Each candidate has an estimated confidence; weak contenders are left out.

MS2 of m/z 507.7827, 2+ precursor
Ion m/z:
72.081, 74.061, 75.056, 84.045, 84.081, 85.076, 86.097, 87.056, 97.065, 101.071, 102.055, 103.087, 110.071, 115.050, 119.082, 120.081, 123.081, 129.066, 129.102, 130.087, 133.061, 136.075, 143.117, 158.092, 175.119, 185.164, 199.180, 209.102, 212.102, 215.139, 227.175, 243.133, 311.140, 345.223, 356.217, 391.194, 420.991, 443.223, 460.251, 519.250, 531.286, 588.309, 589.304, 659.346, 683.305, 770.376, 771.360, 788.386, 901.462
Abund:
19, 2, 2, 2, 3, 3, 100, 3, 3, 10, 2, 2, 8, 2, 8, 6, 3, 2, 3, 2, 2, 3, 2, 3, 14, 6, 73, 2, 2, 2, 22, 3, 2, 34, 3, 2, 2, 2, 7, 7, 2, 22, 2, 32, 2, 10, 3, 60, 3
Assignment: LIEAGADGLR
Probability correct: 99%
Modifications: none
Elemental formula: C43H75N13O15
Error: +0.3 ppm
Explained intensity: 79%
Peak identities: y1 +R = 175.119, y3 +GL = 345.223, y4 +D = 460.251, y5 +A = 531.286, y6 +G = 588.309, y7 +A = 659.346, y8 +E = 788.386, b2 +LI = 227.175, b3 +E = 356.217, y1-NH3 = 158.092, y4-NH3 = 443.223, y8-H2O = 770.376, y8-NH3 = 771.360, a2 = 199.180, AG-CO internal = 101.071, AG internal = 129.066, IE-CO internal = 215.139, IE internal = 243.133, imm E-H2O = 84.045, imm L/I = 86.097, imm E = 102.055

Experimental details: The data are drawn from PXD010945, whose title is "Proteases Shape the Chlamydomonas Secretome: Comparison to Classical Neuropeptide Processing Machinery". Organism of origin: Chlamydomonas reinhardtii. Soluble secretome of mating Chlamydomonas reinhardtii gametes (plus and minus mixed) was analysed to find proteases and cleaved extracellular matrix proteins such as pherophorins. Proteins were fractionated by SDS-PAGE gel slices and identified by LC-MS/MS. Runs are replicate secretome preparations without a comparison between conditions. Experimental condition: material: soluble secretome of mating gametes; extract: SDS-PAGE gel slice, tryptic digest. Proteolysis: trypsin. Spectra from Orbitrap Fusion.